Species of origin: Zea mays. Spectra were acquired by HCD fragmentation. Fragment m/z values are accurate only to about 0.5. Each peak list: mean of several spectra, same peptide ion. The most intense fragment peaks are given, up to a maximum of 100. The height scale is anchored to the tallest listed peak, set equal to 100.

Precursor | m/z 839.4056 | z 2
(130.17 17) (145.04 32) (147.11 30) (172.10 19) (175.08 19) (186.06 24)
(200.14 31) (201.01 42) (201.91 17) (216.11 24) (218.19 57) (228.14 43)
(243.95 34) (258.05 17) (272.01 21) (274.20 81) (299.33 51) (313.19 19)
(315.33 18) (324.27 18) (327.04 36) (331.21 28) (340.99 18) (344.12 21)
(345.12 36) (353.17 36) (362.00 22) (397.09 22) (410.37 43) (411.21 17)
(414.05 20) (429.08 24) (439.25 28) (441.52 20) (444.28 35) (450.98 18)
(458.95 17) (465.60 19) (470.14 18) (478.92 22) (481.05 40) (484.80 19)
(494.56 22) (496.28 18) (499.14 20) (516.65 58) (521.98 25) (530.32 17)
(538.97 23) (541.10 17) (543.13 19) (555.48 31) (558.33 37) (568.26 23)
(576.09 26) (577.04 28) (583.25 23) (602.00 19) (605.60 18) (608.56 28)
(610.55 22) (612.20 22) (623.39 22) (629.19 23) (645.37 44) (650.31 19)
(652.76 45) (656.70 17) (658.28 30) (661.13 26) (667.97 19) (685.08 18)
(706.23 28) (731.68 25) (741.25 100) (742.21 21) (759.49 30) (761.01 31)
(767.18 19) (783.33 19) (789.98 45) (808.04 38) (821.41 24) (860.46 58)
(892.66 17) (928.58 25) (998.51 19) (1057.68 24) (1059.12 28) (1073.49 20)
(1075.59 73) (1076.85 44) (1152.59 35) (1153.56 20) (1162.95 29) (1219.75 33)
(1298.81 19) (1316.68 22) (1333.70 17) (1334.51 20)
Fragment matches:
mz,ion
147.11,y1 +K
218.19,y2 +A
331.21,y3 +I
444.28,y4 +L
558.33,y5 +N
645.37,y6 +S
759.49,y7 +N
860.46,y8 +T
1075.59,y10 +TN
1219.75,y12 +GS
610.55,y12++
1333.70,y13 +N
145.04,b2 +SG
274.20,b3 +E
345.12,b4 +A
200.14,y2-H2O
313.19,y3-H2O
327.04,b4-H2O
499.14,b6-NH3
Candidate peptides:
- SGEANGSTNTNSNLIAK - confident
Chemical formula: C66H112N22O29
Calculated monoisotopic mass: 1676.7966 Da
Share of listed intensity explained: 26%
Bond coverage: 13 of 16